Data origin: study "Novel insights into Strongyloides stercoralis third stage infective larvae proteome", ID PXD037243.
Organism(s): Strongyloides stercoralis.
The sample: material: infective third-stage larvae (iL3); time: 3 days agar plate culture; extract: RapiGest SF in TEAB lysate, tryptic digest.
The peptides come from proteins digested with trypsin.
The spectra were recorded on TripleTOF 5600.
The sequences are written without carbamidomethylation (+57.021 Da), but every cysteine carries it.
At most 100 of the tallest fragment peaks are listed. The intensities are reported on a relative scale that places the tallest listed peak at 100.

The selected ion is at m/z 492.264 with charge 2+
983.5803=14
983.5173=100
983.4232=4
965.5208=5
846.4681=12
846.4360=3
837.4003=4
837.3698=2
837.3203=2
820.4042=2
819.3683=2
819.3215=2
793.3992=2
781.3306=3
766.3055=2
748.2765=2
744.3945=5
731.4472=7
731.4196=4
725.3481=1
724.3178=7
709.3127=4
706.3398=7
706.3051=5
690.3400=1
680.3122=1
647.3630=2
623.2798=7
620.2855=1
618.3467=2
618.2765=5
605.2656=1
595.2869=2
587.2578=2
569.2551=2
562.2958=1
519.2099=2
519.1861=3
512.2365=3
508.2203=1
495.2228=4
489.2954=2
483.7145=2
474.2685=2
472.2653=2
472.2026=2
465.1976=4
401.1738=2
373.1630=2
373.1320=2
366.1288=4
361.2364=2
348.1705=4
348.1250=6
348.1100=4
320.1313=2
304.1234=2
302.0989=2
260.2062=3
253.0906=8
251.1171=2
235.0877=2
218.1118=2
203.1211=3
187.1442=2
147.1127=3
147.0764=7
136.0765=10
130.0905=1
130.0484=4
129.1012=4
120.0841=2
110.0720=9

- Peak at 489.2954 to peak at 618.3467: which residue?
  Gap 129.0513: glutamate (E), residue mass 129.0426.

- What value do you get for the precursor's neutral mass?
  With 1.00728 as the proton mass, (m/z − 1.00728) × 2 = 982.513 Da.

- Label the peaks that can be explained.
  y1 (147.1127), y3 (361.2364), y4 (489.2954), y5 (618.3467), y6 (731.4196), y7 (846.4681), b2 (253.0906), b4 (495.2228), b5 (623.2798), b6 (724.3178), b7 (837.4003), y1-H2O (129.1012), y4-NH3 (472.2653), b3-H2O (348.1705), b5-H2O (605.2656), b6-H2O (706.3051), precursor (983.5173), imm(H) (110.0720)

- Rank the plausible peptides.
  HDLEQTLK, probability 99%

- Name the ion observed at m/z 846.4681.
  The m/z 846.4681 peak is y7, meaning the last 7 residues (DLEQTLK), charge 1+.

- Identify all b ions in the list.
  b2, b4, b5, b6 and b7.

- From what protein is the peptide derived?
  Myosin head (A0A0K0E2W2), residues 1088 to 1095.

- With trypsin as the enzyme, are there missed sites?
  Count: 0.